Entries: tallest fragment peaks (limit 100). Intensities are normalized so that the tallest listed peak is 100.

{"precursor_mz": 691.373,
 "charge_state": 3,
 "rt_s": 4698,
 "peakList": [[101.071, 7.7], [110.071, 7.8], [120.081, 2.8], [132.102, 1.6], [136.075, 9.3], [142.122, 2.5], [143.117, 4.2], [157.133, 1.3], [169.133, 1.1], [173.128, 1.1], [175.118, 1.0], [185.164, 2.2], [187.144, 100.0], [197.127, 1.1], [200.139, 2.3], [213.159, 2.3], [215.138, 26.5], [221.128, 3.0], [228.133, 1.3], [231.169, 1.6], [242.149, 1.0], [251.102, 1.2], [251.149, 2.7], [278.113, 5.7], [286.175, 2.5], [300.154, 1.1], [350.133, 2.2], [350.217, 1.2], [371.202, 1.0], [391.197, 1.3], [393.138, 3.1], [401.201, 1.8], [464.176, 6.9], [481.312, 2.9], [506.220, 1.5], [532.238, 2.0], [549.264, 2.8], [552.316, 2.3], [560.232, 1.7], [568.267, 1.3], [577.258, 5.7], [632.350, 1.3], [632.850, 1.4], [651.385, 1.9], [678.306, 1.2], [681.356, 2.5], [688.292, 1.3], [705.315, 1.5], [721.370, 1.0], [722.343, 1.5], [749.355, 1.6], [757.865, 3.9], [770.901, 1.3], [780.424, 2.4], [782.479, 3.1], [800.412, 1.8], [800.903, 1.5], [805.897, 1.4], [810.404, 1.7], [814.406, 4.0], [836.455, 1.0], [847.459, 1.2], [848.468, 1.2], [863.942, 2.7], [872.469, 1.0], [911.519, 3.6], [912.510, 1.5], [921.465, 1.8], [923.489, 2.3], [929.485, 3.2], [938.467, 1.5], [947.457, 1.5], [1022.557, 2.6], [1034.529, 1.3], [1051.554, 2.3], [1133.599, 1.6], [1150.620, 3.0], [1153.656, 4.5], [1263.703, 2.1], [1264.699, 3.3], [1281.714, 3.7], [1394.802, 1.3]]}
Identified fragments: 132.102 [y1]; 231.169 [y2]; 481.312 [y4]; 782.479 [y7]; 911.519 [y8]; 1153.656 [y9]; 1281.714 [y10]; 1394.802 [y11]; 836.455 [y13²⁺]; 929.485 [y15²⁺]; 215.138 [b2]; 286.175 [b3]; 401.201 [b4]; 678.306 [b6]; 921.465 [b15²⁺]; 213.159 [y2-H2O]; 1263.703 [y10-H2O]; 1264.699 [y10-NH3]; 632.350 [y10-H2O²⁺]; 632.850 [y10-NH3²⁺]; 197.127 [b2-H2O]; 187.144 [a2]; 200.139 [NI-CO internal]; 228.133 [NI internal]; 242.149 [IQ internal]; 251.149 [LH internal]; 278.113 [YN internal]; 300.154 [LAD internal]; 350.133 [ADY internal]; 350.217 [HLV internal]; 371.202 [QK(+114.04) internal]; 391.197 [YNI internal]; 393.138 [DYN internal]; 464.176 [ADYN internal]; 506.220 [DYNI internal]; 101.071 [immonium Q]; 110.071 [immonium H]; 136.075 [immonium Y]
Call: TLADYNIQK(+114.04)ESTLHLVL - 0.50 or TLADYNIQK(+114.04)ESTLHLVI - 0.50
Neutral mass: 2071.097 Da

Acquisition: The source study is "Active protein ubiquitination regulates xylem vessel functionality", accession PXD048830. Taxon: Arabidopsis thaliana. Enzyme: trypsin. How were the spectra acquired? On Q Exactive Plus, using HCD.